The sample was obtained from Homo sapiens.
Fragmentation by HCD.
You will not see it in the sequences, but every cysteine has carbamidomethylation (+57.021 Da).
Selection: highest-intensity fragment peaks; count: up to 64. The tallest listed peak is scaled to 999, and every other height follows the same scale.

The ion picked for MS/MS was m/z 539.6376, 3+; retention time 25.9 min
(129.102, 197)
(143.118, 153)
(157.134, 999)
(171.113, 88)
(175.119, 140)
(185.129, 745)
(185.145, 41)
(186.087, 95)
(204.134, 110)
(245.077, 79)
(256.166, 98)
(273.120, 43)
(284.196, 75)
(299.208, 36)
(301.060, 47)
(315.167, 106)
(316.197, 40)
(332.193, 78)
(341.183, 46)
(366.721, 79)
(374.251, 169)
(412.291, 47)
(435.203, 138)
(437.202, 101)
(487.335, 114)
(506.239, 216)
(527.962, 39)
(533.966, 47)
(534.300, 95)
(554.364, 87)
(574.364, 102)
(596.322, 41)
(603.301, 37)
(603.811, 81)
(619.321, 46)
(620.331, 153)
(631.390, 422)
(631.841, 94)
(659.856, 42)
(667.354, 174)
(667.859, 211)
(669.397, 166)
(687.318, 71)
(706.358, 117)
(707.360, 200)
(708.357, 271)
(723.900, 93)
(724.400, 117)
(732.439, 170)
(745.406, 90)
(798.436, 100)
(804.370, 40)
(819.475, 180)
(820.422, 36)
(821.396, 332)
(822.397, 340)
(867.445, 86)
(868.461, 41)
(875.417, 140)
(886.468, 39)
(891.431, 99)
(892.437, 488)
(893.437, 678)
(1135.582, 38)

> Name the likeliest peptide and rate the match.
KGILAADESTGSIAKR
How sure: 99%

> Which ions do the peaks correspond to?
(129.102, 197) n/a
(143.118, 153) n/a
(157.134, 999) n/a
(171.113, 88) n/a
(175.119, 140) y1
(185.129, 745) n/a
(185.145, 41) n/a
(186.087, 95) n/a
(204.134, 110) n/a
(245.077, 79) n/a
(256.166, 98) LAA internal
(273.120, 43) n/a
(284.196, 75) GIL internal
(299.208, 36) b3
(301.060, 47) n/a
(315.167, 106) n/a
(316.197, 40) y6^2
(332.193, 78) n/a
(341.183, 46) n/a
(366.721, 79) y7^2
(374.251, 169) y3
(412.291, 47) b4
(435.203, 138) n/a
(437.202, 101) n/a
(487.335, 114) y4
(506.239, 216) n/a
(527.962, 39) n/a
(533.966, 47) prec-NH3^3
(534.300, 95) n/a
(554.364, 87) b6
(574.364, 102) y5
(596.322, 41) n/a
(603.301, 37) y12^2
(603.811, 81) n/a
(619.321, 46) n/a
(620.331, 153) n/a
(631.390, 422) y6
(631.841, 94) n/a
(659.856, 42) y13^2
(667.354, 174) n/a
(667.859, 211) n/a
(669.397, 166) b7
(687.318, 71) n/a
(706.358, 117) n/a
(707.360, 200) n/a
(708.357, 271) n/a
(723.900, 93) n/a
(724.400, 117) n/a
(732.439, 170) y7
(745.406, 90) n/a
(798.436, 100) b8
(804.370, 40) n/a
(819.475, 180) y8
(820.422, 36) n/a
(821.396, 332) n/a
(822.397, 340) n/a
(867.445, 86) b9-H2O
(868.461, 41) n/a
(875.417, 140) n/a
(886.468, 39) n/a
(891.431, 99) n/a
(892.437, 488) n/a
(893.437, 678) n/a
(1135.582, 38) n/a

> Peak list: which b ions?
b3, b4, b6, b7 and b8.